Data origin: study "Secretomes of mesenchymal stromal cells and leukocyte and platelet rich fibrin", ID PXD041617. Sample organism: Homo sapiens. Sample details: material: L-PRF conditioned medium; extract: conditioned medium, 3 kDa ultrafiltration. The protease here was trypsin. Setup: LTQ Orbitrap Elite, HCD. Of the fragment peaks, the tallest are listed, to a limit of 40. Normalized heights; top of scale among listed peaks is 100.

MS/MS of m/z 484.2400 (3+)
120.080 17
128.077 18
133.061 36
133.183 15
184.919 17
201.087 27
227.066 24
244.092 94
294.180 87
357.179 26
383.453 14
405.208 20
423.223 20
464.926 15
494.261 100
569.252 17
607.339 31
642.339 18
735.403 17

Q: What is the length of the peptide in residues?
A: Peptide length = 12 residues.

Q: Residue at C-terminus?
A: It is lysine (K).

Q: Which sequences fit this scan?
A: DQLTEEQIAEFK, high

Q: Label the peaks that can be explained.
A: 120.080 [Imm-F], 201.087 [AE internal], 227.066 [b2-NH3+], 244.092 [b2+], 294.180 [y2+], 357.179 [b3+], 405.208 [y3-H2O+], 423.223 [y3+], 494.261 [y4+], 569.252 [b5-H2O+], 607.339 [y5+], 735.403 [y6+]

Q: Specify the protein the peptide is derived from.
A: Calmodulin-1 (CALM1, P0DP23), residues 3 to 14.